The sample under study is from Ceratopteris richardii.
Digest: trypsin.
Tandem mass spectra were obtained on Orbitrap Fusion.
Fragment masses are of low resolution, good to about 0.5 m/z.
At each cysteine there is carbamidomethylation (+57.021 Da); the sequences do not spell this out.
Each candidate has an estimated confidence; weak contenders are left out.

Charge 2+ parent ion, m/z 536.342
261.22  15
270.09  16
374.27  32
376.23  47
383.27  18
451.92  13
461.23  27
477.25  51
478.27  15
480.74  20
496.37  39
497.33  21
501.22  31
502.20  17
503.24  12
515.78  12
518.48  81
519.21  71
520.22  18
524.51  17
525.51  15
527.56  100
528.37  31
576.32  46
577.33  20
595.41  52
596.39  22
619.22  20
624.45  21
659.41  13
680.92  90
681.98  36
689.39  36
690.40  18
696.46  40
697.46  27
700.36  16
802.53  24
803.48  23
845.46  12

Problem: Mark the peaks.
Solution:
m/z 270.09: b3
m/z 376.23: y3
m/z 383.27: b4
m/z 477.25: y4
m/z 478.27: y4 isotope
m/z 496.37: b5
m/z 527.56: parent-H2O 2+
m/z 576.32: y5
m/z 577.33: y5 isotope
m/z 595.41: b6
m/z 596.39: b6 isotope
m/z 689.39: y6
m/z 690.40: y6 isotope
m/z 696.46: b7
m/z 802.53: y7

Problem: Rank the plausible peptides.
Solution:
- GLVLLVTTQK [confident, 99%]

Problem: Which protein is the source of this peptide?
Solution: TPM domain-containing protein (KP509_05G027600, A0A8T2USN3), residues 181 to 190.

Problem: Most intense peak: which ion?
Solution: The identity of the m/z 527.56 peak is parent-H2O 2+: the whole peptide after loss of water.